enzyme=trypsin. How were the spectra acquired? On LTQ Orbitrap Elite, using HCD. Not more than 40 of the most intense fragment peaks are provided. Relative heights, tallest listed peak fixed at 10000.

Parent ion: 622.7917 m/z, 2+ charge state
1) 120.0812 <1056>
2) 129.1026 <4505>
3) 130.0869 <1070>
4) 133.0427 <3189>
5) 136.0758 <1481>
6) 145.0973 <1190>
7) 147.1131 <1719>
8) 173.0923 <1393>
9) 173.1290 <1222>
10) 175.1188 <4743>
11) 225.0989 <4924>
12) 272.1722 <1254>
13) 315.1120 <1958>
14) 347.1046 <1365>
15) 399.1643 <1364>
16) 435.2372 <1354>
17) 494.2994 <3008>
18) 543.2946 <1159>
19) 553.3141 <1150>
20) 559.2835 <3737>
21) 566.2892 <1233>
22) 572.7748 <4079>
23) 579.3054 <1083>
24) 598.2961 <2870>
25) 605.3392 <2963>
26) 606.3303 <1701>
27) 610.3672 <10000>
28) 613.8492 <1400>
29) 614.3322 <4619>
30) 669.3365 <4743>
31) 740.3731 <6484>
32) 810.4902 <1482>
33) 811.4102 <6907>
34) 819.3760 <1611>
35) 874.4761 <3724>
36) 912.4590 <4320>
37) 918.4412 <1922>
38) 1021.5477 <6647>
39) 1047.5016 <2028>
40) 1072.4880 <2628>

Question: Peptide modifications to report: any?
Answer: Yes, this peptide has carbamidomethylation on C3.

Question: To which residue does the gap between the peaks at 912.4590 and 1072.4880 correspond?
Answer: The residue mass of cysteine (C) with carbamidomethylation is 160.0306, which matches the gap of 160.0290.

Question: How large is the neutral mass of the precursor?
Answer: 1243.569 Da, from (m/z − 1.00728) × 2.

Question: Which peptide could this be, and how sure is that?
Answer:
  ATC(cam)TAAAYYPR 0.99

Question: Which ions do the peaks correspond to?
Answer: 133.0427: imm(C(cam)), 136.0758: imm(Y), 145.0973: a2, 173.0923: b2, 175.1188: y1, 272.1722: y2, 315.1120: b3-H2O, 435.2372: y3, 598.2961: y4, 669.3365: y5, 740.3731: y6, 811.4102: y7, 912.4590: y8, 1072.4880: y9